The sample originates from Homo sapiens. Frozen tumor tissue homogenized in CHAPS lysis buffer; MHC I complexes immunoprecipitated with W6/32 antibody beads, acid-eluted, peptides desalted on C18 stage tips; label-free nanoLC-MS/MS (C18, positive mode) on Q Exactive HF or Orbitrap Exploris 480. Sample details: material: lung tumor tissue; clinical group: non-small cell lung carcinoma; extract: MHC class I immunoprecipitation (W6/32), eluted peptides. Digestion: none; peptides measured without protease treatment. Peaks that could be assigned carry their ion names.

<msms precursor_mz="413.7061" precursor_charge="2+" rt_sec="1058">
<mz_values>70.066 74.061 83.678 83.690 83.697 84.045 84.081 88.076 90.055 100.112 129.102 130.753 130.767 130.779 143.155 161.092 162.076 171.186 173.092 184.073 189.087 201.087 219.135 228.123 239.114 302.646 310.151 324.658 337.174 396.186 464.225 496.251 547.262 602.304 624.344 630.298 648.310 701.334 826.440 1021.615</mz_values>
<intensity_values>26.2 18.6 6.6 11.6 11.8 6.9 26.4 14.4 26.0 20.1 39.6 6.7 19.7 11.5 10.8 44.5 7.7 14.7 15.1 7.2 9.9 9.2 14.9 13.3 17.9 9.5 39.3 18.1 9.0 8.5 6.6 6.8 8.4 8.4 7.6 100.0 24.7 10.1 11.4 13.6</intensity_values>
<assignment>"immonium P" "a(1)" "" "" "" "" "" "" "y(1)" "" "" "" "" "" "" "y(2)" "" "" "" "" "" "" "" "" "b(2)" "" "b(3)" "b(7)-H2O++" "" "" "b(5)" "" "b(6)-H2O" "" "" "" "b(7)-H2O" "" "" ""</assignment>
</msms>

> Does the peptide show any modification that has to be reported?
Nope.

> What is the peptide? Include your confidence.
THAPGTTAA (prob. 0.99)